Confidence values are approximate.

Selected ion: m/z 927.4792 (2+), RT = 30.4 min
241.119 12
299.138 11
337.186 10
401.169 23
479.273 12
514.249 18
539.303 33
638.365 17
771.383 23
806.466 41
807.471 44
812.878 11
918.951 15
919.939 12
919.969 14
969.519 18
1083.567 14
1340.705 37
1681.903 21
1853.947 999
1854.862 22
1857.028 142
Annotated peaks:
mz,ion
539.303,y5
638.365,y6 +V
806.466,y8 +PA
969.519,y9 +Y
1083.567,y10 +N
1340.705,y12 +KE
1681.903,y15 +DLL
401.169,b4
514.249,b5 +L
771.383,b7 +KE
918.951,precursor-NH3 2+
1853.947,precursor
Call: GDDLLKENYPAVHAVGR - 99%
Molecular formula: C81H128N24O26 | Explained intensity: 81% | Bonds covered: 8 of 16 | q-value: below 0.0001 | From protein: Leucyl aminopeptidase (CCNA_03032, A0A0H3CDR6) | Location: 188-204 | Protein's organism: Caulobacter vibrioides

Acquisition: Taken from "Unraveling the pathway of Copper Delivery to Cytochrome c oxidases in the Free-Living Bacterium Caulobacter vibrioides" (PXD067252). This one is from Caulobacter vibrioides NA1000. Experimental condition: strain: NA1000; material: whole cells. Digestion was done with trypsin. Instrument | timsTOF Pro.